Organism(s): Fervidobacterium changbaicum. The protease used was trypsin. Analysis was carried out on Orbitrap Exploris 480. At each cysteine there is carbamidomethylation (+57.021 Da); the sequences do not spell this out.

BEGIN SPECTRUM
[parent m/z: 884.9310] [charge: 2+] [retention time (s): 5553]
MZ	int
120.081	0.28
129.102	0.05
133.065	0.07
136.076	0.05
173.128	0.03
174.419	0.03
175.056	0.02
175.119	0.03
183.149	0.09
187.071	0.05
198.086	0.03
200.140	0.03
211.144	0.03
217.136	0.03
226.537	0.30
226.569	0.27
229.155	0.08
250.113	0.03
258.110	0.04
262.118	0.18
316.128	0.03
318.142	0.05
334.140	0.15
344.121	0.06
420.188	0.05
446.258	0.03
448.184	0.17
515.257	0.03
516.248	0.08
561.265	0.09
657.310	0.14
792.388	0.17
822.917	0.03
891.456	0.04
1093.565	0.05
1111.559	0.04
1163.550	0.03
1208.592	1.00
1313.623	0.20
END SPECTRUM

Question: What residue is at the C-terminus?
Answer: Aspartate [D].

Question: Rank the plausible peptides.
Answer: DAFNIPGYVPEYIRD
Match probability: 0.99

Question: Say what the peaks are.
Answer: 792.39 = y(6) | 891.46 = y(7) | 1208.59 = y(10) | 187.07 = b(2) | 334.14 = b(3) | 448.18 = b(4) | 561.27 = b(5) | 316.13 = b(3)-H2O | 420.19 = a(4) | 183.15 = internal IP-CO | 211.14 = internal IP | 262.12 = internal FN | 318.14 = internal PGY | 120.08 = imm. F | 136.08 = imm. Y

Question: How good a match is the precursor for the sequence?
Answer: Calc. m/z 884.9307, error +0.4 ppm.

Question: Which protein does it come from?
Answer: Urocanate hydratase (hutU, A0ABX5QSJ1), residues 331 to 345.